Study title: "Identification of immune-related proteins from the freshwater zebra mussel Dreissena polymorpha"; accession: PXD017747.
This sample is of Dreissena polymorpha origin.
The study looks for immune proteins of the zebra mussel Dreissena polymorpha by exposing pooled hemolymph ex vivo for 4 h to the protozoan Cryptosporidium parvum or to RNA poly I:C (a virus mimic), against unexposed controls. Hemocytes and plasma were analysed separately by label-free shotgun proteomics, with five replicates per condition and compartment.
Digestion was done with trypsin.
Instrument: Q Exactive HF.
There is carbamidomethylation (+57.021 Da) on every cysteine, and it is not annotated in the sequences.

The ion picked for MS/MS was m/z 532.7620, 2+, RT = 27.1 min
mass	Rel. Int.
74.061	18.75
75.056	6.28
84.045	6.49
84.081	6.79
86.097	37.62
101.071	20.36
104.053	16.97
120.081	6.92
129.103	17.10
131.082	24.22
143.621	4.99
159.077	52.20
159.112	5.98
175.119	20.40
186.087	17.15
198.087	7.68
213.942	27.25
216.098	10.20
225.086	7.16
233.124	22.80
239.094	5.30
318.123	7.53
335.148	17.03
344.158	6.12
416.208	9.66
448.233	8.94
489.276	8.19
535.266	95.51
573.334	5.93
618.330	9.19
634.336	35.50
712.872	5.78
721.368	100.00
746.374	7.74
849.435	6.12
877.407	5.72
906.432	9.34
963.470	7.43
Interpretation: TGGQSVSLCR, 0.99
PTMs: only the fixed ones
Theoretical neutral mass: 1063.5080 Da
Mass error: +1.3 ppm
Intensity explained: 74%
Bonds covered: 9 of 9
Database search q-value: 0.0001
Measured neutral mass: 1063.509 Da
Order taken from the database: none
Interpreted peaks:
721.37 → y6
535.27 → y4
159.08 → b2
86.10 → Imm-L/I
634.34 → y5
131.08 → a2
175.12 → y1
101.07 → Imm-Q
74.06 → a1
186.09 → internal-GQ
335.15 → y2
216.10 → b3
416.21 → y7-H2O++
448.23 → y3
198.09 → b3-H2O
318.12 → y2-NH3
963.47 → y9
84.05 → Imm-Q-NH3
344.16 → b4
849.44 → y7